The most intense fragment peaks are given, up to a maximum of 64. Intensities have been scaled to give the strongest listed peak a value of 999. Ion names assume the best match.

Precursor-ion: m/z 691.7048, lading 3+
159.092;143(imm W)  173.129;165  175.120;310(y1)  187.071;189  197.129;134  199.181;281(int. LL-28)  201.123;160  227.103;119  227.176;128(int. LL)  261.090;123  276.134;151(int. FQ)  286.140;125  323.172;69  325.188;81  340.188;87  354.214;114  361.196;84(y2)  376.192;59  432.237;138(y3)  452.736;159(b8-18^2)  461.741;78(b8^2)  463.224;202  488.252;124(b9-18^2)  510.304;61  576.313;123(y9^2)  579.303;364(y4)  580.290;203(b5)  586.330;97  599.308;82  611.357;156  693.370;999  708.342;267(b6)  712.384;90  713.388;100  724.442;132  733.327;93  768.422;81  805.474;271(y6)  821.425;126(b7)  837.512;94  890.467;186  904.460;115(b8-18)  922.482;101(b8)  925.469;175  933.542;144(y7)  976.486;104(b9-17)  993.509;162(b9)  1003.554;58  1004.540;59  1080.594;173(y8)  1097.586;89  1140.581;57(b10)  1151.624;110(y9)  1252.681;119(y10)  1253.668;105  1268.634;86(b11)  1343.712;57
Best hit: HLNSQQLTAFQLLFAWR
Estimated confidence: very high, 99%
Also possible: n/a
Elemental formula: C97H145N27O24; Monoisotopic mass: 2072.0956 Da; Error: -1.4 ppm; Intensity explained: 49%; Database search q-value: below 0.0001; Residues whose order the peaks leave open: H1-Q5

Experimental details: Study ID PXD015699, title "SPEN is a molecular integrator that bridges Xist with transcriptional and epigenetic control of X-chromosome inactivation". The sample material stems from Mus musculus. Recorded for this sample: material: nuclear extract; extract: GFP-trap immunoprecipitate. Digestion was done with trypsin. Fragmentation was carried out by HCD, with Q Exactive HF-X as the instrument.